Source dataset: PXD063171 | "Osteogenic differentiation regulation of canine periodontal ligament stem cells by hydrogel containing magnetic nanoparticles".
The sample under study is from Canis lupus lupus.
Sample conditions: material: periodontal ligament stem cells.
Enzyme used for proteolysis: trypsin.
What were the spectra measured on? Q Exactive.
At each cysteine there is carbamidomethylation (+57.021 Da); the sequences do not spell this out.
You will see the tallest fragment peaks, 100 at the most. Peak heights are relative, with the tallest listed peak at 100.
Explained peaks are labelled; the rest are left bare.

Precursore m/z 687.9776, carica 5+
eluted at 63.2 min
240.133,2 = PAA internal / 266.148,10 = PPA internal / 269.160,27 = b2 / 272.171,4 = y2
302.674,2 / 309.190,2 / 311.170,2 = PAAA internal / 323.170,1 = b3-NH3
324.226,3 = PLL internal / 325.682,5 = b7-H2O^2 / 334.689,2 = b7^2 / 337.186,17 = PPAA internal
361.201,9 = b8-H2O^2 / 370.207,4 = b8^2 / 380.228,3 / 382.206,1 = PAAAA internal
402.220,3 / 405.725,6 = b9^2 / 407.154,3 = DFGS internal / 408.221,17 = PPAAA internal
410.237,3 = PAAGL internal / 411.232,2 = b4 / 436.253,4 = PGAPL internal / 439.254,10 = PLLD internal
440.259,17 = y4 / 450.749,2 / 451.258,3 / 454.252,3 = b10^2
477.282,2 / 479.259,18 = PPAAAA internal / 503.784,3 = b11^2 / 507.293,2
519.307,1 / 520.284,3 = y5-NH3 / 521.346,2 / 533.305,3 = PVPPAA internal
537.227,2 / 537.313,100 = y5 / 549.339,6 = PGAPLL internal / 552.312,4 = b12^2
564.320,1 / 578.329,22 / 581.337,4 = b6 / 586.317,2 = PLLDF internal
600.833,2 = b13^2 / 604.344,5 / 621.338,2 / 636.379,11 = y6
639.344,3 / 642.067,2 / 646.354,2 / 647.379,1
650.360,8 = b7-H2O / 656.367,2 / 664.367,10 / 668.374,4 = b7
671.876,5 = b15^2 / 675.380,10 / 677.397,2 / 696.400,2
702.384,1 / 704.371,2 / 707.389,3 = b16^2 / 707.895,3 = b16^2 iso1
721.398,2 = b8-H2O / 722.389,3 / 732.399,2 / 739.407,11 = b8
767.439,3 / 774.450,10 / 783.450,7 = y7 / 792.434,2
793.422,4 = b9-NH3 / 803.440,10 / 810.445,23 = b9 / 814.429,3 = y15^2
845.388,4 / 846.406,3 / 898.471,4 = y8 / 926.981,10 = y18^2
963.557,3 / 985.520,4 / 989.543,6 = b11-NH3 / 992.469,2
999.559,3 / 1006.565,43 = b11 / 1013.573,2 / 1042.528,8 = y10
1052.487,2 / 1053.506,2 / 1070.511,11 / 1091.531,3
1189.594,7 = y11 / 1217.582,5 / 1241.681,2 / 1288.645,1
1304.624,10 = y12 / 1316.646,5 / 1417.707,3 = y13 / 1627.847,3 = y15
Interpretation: K[+43.0058]PAAGLSAAPVPPAAAAVPGAPLLDFGSDFVPPAPR (0.50); else [+43.0058]-KPAAGLSAAPVPPAAAAVPGAPLLDFGSDFVPPAPR (0.30); else something else (0.20)
Neutral mass: 3434.852 Da